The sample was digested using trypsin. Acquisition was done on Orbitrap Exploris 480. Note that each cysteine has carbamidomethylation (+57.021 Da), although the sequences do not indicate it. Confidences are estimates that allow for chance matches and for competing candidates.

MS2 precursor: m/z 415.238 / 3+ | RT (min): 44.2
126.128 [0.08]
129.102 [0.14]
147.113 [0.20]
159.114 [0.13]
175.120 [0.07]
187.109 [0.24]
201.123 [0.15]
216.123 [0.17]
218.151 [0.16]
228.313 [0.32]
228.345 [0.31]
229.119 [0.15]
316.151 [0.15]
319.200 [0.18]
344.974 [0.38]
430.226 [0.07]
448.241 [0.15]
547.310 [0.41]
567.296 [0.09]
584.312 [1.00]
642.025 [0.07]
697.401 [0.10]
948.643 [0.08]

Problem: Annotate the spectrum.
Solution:
y1: 147.113
y2: 218.151
y3: 319.200
y4: 448.241
y5: 547.310
b5: 584.312
b6: 697.401
y1-H2O: 129.102
y2-NH3: 201.123
y4-H2O: 430.226
b5-NH3: 567.296
internal DI: 229.119

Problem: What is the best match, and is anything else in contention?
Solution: VRVNDIVETAK
Chance of being right: 99%

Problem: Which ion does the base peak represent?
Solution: That's b5 at m/z 584.312, in other words the first 5 residues (VRVND), charge 1+.

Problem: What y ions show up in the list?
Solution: y1, y2, y3, y4 and y5.

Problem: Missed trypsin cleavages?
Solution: 1 in total, after R2.